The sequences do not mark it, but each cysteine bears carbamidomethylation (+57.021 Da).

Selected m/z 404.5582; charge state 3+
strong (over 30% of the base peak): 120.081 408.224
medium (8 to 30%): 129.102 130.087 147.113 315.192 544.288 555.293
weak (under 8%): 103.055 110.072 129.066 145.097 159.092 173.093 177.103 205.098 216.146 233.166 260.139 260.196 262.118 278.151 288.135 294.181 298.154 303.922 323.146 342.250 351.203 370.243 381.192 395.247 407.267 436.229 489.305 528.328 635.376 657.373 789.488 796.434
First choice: TWKGAIFGGFK
Estimated probability: 0.99
PTMs: none
Calculated mass: 1210.6499 Da
Mass error: +2.4 ppm
Matched intensity: 79%
From protein: Alcohol dehydrogenase 1 (Adh1, P00329)
Residues: 314-324
Species: Mus musculus
Precursor neutral mass: 1210.653 Da
What each peak is: F immonium (120.08), y4 (408.22), y1-H2O (129.10), y5 (555.29), y1 (147.11), b5 (544.29), y1-NH3 (130.09), y5++ (278.15), a2 (260.14), b6 (657.37), y3 (351.20), y2 (294.18), y8 (796.43), internal KGAI (370.24), internal FGG (262.12), W immonium (159.09), b2 (288.14), internal FG (205.10), internal GA (129.07), internal FG-CO (177.10)

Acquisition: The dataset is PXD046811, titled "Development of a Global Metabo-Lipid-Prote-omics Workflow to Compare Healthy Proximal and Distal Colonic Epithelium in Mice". The analysed material came from Mus musculus. The sample: genotype: wild type; health: healthy. The peptides come from proteins digested with trypsin. Instrument = Q Exactive HF-X; fragmentation = HCD.